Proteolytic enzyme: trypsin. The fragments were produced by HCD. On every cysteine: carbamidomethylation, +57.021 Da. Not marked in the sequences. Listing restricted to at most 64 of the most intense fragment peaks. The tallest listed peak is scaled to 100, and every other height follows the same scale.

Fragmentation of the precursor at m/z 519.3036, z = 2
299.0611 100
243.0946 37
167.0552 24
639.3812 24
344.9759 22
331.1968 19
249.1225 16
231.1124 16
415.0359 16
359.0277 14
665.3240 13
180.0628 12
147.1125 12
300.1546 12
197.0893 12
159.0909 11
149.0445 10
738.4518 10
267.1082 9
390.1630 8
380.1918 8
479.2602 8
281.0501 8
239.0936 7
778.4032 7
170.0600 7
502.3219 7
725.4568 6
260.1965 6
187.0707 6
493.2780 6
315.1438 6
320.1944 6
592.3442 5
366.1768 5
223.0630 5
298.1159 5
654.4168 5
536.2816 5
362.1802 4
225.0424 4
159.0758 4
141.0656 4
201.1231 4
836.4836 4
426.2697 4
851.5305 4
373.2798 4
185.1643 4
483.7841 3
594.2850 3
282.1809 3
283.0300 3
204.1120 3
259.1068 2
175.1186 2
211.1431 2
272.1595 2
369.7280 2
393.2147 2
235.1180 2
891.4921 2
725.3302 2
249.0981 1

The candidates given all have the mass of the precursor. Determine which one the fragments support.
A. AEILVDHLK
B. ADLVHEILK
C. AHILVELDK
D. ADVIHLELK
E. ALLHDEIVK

Pick B, ADLVHEILK. Matched b and y fragment ions: 5 for A, 17 for B, 3 for C, 12 for D and 3 for E.

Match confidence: near certain
Peaks accounted for: y1 = 147.1125, a2 = 159.0758, b2 = 187.0707, y2 = 260.1965, a3 = 272.1595, b3 = 300.1546, y5++ = 320.1944, int HEI-H2O = 362.1802, int VHE = 366.1768, y6++ = 369.7280, y3 = 373.2798, int HEI = 380.1918, y7++ = 426.2697, int LVHE = 479.2602, y8++ = 483.7841, int HEIL = 493.2780, y4 = 502.3219, b5 = 536.2816, y5 = 639.3812, b6 = 665.3240, y6 = 738.4518, b7 = 778.4032, y7 = 851.5305, b8 = 891.4921